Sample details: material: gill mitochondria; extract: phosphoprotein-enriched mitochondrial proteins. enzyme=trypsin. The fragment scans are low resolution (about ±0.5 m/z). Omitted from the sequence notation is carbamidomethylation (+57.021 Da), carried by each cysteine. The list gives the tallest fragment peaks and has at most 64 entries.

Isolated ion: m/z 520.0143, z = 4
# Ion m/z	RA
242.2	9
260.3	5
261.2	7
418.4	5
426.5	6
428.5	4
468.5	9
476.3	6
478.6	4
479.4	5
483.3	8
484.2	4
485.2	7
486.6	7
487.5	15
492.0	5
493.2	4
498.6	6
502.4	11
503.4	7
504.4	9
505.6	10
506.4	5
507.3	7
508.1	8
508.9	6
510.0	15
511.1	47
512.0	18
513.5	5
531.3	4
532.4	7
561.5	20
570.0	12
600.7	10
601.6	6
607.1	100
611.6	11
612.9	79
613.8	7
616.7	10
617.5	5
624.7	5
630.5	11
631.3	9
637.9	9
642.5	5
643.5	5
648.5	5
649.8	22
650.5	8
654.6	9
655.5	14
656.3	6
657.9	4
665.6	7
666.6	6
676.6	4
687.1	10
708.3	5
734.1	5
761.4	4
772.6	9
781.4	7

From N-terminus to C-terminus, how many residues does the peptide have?
Its length is 18 residues.

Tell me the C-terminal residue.
Residue: arginine (R).

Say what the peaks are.
612.9 -> y(16)³⁺, 561.5 -> y(10)²⁺, 655.5 -> y(17)³⁺, 468.5 -> y(8)²⁺, 242.2 -> b(2), 631.3 -> y(5)-NH3, 483.3 -> b(4)

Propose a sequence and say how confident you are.
LQQLKDETGELSSTDEKR [almost certain, 99%]

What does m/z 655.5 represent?
Peak at m/z 655.5, assigned y(17)³⁺: the last 17 residues (QQLKDETGELSSTDEKR), charge 3+.

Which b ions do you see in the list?
b2 and b4.

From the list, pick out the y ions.
y8, y10, y16 and y17.